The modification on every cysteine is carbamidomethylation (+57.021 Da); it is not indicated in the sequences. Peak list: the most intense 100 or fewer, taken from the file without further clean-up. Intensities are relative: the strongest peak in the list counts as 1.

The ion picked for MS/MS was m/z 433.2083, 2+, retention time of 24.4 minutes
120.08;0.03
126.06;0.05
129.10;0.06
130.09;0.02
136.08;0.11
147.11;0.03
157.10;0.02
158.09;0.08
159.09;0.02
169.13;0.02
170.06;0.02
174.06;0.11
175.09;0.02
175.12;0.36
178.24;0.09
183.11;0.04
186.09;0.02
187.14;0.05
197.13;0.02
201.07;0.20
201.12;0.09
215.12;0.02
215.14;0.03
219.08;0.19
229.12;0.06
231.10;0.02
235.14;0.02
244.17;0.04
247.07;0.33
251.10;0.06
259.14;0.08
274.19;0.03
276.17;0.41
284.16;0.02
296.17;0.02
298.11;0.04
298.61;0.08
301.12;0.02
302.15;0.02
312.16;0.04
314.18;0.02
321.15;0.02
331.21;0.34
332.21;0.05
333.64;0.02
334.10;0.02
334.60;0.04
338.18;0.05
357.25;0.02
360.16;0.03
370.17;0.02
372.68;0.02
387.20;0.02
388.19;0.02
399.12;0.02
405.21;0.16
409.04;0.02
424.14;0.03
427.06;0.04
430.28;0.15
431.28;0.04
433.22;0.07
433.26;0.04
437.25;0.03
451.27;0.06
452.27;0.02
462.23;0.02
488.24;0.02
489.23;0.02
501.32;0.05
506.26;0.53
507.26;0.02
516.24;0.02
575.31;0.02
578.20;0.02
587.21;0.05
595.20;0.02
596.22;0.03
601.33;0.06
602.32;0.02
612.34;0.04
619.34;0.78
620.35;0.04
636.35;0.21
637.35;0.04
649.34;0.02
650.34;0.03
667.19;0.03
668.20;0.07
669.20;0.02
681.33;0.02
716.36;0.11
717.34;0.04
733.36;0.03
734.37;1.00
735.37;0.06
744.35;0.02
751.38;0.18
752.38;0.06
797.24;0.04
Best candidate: MDLTETR
Certainty: 99%
Lower-ranked matches: n/a
Modifications: none; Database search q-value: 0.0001; Neutral mass: 864.402 Da; Order taken from the database: none
Matched peaks:
158.09 → y1-NH3
175.12 → y1
187.14 → LT-CO internal
197.13 → LT-H2O internal
201.12 → DL-CO internal
215.14 → LT internal
219.08 → a2
229.12 → DL internal
231.10 → TE internal
247.07 → b2
259.14 → y2-NH3
276.17 → y2
360.16 → b3
387.20 → y3-H2O
388.19 → y3-NH3
405.21 → y3
488.24 → y4-H2O
489.23 → y4-NH3
506.26 → y4
507.26 → y4 iso1
601.33 → y5-H2O
602.32 → y5-NH3
619.34 → y5
620.35 → y5 iso1
716.36 → y6-H2O
717.34 → y6-NH3
734.37 → y6
735.37 → y6 iso1

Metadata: Species sampled: Moorella thermoacetica ATCC 39073. Recorded for this sample: strain: ATCC 39073. The protease here was trypsin. Setup: Orbitrap Fusion Lumos, HCD.